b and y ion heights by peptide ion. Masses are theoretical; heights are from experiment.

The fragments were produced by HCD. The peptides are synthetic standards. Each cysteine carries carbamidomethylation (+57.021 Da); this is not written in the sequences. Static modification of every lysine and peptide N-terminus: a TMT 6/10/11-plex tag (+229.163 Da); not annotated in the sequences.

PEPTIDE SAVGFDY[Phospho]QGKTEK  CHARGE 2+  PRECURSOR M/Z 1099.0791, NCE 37
317.2022	559	b1
376.2757	529	y1
388.2393	999	b2
487.3078	969	b3
505.3183	200	y2
544.3292	370	b4
606.3660	340	y3
691.3976	160	b5
696.3704	230	y7^2+
806.4246	679	b6
827.4181	100	y9^2+
855.9288	250	y10^2+
905.4631	90	y11^2+
963.6239	90	y4
1020.6454	250	y5
1148.7040	130	y6
1391.7336	220	y7
1710.8505	150	y10

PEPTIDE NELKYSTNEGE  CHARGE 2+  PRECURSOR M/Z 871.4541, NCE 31
344.2131	170	b1
473.2557	480	b2
553.8342	330	b5^2+
586.3398	200	b3
597.3502	310	b6^2+
647.8740	310	b7^2+
704.8954	490	b8^2+
769.4167	999	b9^2+
797.9275	529	b10^2+
943.5977	170	b4
1106.6610	80	b5
1156.5684	140	y8
1193.6930	80	b6
1269.6525	140	y9
1398.6949	90	y10

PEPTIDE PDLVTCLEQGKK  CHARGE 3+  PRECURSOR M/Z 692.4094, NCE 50
376.2757	180	y1
442.2499	999	b2
555.3340	390	b3
654.4024	190	b4
733.5336	20	y2
755.4501	60	b5
790.5551	50	y3
915.4807	40	b6
918.6136	20	y4
1028.5648	20	b7
1047.6562	10	y5
1157.6074	20	b8

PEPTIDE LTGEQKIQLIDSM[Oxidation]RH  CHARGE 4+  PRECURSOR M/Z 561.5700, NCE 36
156.0768	60	y1
273.6263	30	y4^2+
312.1779	10	y2
331.1398	20	y5^2+
343.2543	50	b1
387.6818	30	y6^2+
444.3019	80	b2
501.3234	130	b3
546.2453	80	y4
558.3448	999	b6^2+
614.8869	320	b7^2+
630.3660	180	b4
661.2722	190	y5
678.9162	390	b8^2+
735.4583	110	b9^2+
758.4246	10	b5
774.3563	90	y6
849.5137	20	b11^2+
887.4404	50	y7
1015.4990	10	y8

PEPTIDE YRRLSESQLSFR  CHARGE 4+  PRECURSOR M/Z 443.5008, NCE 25
175.1190	272	y1
235.8168	45	b3^3+
261.6554	91	y4^2+
322.1874	136	y2
345.5363	363	b6^3+
374.5470	136	b7^3+
409.2194	999	y3
417.2332	863	b8^3+
454.9279	363	b9^3+
483.9386	182	b10^3+
522.3035	500	y4
532.9614	45	b11^3+
561.3169	136	b7^2+
625.3462	363	b8^2+
650.3621	91	y5
737.3940	91	y6

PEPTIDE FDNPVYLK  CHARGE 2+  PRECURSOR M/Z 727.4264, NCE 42
376.2757	569	y1
377.2386	230	b1
489.3598	340	y2
492.2656	999	b2
606.3085	569	b3
652.4232	380	y3
703.3613	290	b4
751.4915	60	y4
802.4297	240	b5
848.5443	230	y5
962.5872	70	y6
965.4930	100	b6
1077.6141	30	y7
1078.5770	40	b7

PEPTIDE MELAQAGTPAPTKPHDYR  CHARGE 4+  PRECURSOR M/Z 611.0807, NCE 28
175.1190	30	y1
338.1823	380	y2
344.1641	20	y5^2+
361.2107	10	b1
414.8979	100	y8^3+
438.5770	10	y9^3+
470.9279	180	y10^3+
490.2533	100	b2
504.6104	20	y11^3+
547.2966	20	y13^3+
573.3169	30	y7^2+
589.9828	10	y14^3+
603.3373	390	b3
621.8433	390	y8^2+
657.3618	100	y9^2+
674.3745	330	b4
687.3209	70	y5
705.8882	999	y10^2+
756.4120	80	y11^2+
784.9228	210	y12^2+
802.4330	210	b5
820.4413	130	y13^2+
873.4702	70	b6
930.4916	70	b7
1031.5393	50	b8
1242.6792	10	y8

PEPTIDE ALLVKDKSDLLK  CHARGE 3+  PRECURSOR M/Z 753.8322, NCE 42
301.2073	989	b1
376.2757	909	y1
414.2914	999	b2
489.3598	250	y2
527.3754	809	b3
549.8680	210	b6^2+
581.3840	470	y6^2+
602.4438	669	y3
626.4438	350	b4
717.4708	130	y4
772.0129	60	b8^2+
804.5028	250	y5
817.5264	100	y8^2+
829.5264	719	b9^2+
867.0606	90	y9^2+
886.0685	90	b10^2+
923.6027	170	y10^2+
942.6105	180	b11^2+
983.7018	70	b5
1098.7288	350	b6
1161.7607	190	y6
1276.7877	80	y7

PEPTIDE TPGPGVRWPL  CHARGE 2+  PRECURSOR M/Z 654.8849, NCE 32
229.1547	220	y2
331.2179	969	b1
412.7425	40	y7^2+
415.2340	70	y3
447.7716	450	b7^2+
485.2921	60	b3
489.7796	110	y9^2+
540.8112	200	b8^2+
571.3351	20	y4
589.3376	80	b9^2+
639.3663	70	b5
738.4348	60	b6
824.4777	60	y7
881.4992	60	y8
894.5359	50	b7
978.5519	999	y9
1080.6152	40	b8